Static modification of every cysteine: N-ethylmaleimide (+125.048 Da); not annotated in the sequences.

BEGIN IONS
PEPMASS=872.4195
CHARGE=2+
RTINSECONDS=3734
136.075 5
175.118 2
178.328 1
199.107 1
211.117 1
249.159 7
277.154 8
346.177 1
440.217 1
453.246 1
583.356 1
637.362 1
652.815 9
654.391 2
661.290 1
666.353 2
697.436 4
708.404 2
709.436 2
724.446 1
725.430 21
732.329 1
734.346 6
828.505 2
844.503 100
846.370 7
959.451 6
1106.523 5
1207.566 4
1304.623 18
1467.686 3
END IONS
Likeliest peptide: IYYPTFINANQEDR, 0.99
Elemental formula: C79H114N20O25 | Theoretical neutral mass: 1742.8264 Da | Precursor mass error: -1.1 ppm | Share of listed intensity explained: 37% | Cleavages seen: 9 of 13 | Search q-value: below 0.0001 | Termini: one end was not made by the enzyme
Fragment matches:
1304.623	y11
652.815	y11^2
277.154	b2
846.370	y7
249.159	a2
734.346	y12^2
959.451	y8
136.075	immonium Y
1106.523	y9
1207.566	y10
1467.686	y12
175.118	y1
661.290	y5
346.177	internal-PTF
732.329	y6
440.217	b3

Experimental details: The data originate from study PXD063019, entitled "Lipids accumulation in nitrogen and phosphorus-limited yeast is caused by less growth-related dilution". The study's record names Yarrowia lipolytica and Rhodotorula toruloides. The sample: strain: IFO0880; material: cells; method: label-free data-dependent acquisition, Orbitrap Fusion Lumos. Peptides were produced with trypsin as the protease. Fragmentation: HCD.